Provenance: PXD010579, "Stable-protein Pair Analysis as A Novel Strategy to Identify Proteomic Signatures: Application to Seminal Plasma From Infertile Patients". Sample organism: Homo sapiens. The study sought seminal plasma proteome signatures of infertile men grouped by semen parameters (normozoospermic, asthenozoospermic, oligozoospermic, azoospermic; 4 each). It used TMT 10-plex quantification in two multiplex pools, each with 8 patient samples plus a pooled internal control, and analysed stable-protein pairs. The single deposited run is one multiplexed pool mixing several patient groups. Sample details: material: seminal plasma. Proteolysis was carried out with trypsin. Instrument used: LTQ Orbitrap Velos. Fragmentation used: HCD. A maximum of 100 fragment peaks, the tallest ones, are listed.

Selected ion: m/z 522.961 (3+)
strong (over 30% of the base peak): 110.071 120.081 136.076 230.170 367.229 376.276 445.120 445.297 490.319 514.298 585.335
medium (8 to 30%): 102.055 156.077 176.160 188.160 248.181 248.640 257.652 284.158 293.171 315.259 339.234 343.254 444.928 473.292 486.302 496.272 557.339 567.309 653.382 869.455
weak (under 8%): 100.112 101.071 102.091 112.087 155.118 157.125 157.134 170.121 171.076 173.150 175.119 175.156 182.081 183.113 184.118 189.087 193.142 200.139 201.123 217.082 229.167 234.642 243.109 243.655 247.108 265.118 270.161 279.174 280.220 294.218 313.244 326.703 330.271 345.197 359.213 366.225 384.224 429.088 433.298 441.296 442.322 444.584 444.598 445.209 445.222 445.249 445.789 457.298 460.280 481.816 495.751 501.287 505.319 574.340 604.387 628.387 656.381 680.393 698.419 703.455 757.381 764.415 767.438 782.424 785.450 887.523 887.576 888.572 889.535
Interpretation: (+229.16)-HFAISEYNK(+229.16)
Posterior probability: 99%
Chemical formula: C67[13C]8H113N15[15N]2O19
Calculated monoisotopic mass: 1565.8608 Da
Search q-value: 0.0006
Termini: one end was not made by the enzyme
Order not shown by the fragments: none
Fragment annotation: 102.055 -> imm E, 110.071 -> imm H, 120.081 -> imm F, 136.076 -> imm Y, 183.113 -> int(IS-H2O), 184.118 -> b1^2, 189.087 -> int(SE-CO), 201.123 -> int(IS), 217.082 -> int(SE), 230.170 -> whole tag, 257.652 -> b2^2, 293.171 -> b3^2, 339.234 -> a1, 367.229 -> b1, 376.276 -> y1, 384.224 -> b5-H2O^2, 473.292 -> y2-NH3, 486.302 -> a2, 490.319 -> y2, 514.298 -> b2, 557.339 -> a3, 585.335 -> b3, 653.382 -> y3, 698.419 -> b4, 764.415 -> y4-H2O, 767.438 -> b5-H2O, 782.424 -> y4, 785.450 -> b5, 869.455 -> y5